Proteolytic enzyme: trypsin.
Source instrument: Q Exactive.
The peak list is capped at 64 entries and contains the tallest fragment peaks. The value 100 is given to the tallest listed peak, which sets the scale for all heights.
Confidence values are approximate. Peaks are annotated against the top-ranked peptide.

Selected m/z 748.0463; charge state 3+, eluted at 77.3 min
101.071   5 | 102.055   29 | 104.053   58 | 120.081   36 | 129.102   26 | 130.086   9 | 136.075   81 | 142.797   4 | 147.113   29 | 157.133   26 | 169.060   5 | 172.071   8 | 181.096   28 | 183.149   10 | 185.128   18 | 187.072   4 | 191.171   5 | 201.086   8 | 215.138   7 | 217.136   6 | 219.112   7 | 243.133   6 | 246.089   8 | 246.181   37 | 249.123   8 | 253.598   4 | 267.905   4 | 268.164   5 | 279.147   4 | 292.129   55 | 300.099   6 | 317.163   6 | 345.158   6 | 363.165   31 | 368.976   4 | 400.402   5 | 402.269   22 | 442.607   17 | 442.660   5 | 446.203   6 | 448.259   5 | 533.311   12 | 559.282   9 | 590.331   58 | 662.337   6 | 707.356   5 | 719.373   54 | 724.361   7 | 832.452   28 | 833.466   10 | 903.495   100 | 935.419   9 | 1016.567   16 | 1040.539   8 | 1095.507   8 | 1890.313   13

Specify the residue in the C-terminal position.
Lysine [K].

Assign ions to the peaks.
[(101.071, "imm Q"), (102.055, "imm E"), (104.053, "imm M"), (120.081, "imm F"), (129.102, "y1-H2O"), (130.086, "y1-NH3"), (136.075, "imm Y"), (147.113, "y1"), (157.133, "int(AL-CO)"), (169.060, "int(EG-H2O)"), (172.071, "int(GN)"), (185.128, "int(AL)"), (187.072, "int(EG)"), (201.086, "int(AE)"), (215.138, "int(LT)"), (219.112, "int(FA)"), (243.133, "int(LE)"), (246.089, "int(NM)"), (246.181, "y2"), (249.123, "int(TF)"), (292.129, "b2"), (345.158, "b3-H2O"), (363.165, "b3"), (402.269, "y4"), (533.311, "y5"), (559.282, "b5-H2O"), (590.331, "y6"), (719.373, "y7"), (724.361, "b6"), (832.452, "y8"), (903.495, "y9"), (1095.507, "b10")]

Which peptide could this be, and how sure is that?
YQALTFAEGNMIALEGMGVVK (0.99)

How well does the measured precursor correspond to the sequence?
Theoretical m/z = 748.0464, thus error = -0.1 ppm.